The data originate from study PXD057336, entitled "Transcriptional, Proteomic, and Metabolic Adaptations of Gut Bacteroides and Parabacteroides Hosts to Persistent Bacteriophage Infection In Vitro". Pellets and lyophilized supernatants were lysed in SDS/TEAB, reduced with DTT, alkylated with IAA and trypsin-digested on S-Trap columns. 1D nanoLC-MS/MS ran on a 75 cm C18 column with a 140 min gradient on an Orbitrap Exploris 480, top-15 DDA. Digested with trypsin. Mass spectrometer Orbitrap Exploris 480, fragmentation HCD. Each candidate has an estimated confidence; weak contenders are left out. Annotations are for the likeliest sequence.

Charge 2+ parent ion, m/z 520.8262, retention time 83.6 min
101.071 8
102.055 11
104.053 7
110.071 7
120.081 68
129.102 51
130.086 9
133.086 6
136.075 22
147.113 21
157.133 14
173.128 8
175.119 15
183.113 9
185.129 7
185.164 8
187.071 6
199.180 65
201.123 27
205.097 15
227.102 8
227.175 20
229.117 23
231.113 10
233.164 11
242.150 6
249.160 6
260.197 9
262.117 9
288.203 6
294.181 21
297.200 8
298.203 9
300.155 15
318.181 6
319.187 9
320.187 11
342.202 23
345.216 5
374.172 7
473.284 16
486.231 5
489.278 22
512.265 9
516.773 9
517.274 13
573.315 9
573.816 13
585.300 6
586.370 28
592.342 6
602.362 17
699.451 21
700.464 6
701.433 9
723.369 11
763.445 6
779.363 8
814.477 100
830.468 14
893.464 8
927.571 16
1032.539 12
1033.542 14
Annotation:
- 175.119: y1 +R
- 473.284: y4 +LNA
- 586.370: y5 +L
- 699.451: y6 +I
- 814.477: y7 +D
- 927.571: y8 +I
- 227.175: b2 +II
- 342.202: b3 +D
- 199.180: a2
Best hit: IIDILLNAR
Confidence: very strong
Not ruled out: none
Mods: none
Molecular formula: C47H85N13O13
Calculated monoisotopic mass: 1039.6390 Da
Error: -1.1 ppm
Matched intensity: 31%
Bonds covered: 6 of 8
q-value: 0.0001
Precursor neutral mass: 1039.638 Da